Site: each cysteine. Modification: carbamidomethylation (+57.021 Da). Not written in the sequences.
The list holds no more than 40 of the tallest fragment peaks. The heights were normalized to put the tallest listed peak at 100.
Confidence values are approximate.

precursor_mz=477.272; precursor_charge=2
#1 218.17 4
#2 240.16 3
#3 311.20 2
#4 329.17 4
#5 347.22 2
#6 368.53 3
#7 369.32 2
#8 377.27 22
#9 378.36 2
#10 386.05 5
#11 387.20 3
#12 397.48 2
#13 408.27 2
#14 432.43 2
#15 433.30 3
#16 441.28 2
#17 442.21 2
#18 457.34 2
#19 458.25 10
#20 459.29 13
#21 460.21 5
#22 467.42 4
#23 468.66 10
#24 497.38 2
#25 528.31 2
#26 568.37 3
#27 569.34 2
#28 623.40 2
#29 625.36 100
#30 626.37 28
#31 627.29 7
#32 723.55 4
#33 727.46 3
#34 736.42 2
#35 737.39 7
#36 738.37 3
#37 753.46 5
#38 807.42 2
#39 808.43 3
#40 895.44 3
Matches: {"AEKPAAPAAK": "firm"}
Calculated mass: 952.5342 Da
Intensity explained: 63%
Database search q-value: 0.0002
Measured neutral mass: 952.529 Da
Order not shown by the fragments: A1-E2, P7-A8
Peak assignments:
#1 218.17 4 = y2
#2 240.16 3 = none
#3 311.20 2 = b3-H2O
#4 329.17 4 = b3
#5 347.22 2 = none
#6 368.53 3 = none
#7 369.32 2 = none
#8 377.27 22 = y8++
#9 378.36 2 = none
#10 386.05 5 = none
#11 387.20 3 = none
#12 397.48 2 = none
#13 408.27 2 = none
#14 432.43 2 = none
#15 433.30 3 = none
#16 441.28 2 = none
#17 442.21 2 = none
#18 457.34 2 = y5
#19 458.25 10 = none
#20 459.29 13 = none
#21 460.21 5 = none
#22 467.42 4 = none
#23 468.66 10 = none
#24 497.38 2 = b5
#25 528.31 2 = y6
#26 568.37 3 = b6
#27 569.34 2 = none
#28 623.40 2 = none
#29 625.36 100 = y7
#30 626.37 28 = y7 iso1
#31 627.29 7 = none
#32 723.55 4 = none
#33 727.46 3 = none
#34 736.42 2 = none
#35 737.39 7 = none
#36 738.37 3 = none
#37 753.46 5 = y8
#38 807.42 2 = b9
#39 808.43 3 = none
#40 895.44 3 = none

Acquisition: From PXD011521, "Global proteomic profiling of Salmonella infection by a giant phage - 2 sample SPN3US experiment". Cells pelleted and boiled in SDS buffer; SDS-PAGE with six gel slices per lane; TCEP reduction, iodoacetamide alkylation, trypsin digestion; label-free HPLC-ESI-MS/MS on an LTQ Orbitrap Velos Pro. The proteins were cleaved with trypsin. Instrument = LTQ Orbitrap Velos. The fragment scans are low resolution (about ±0.5 m/z).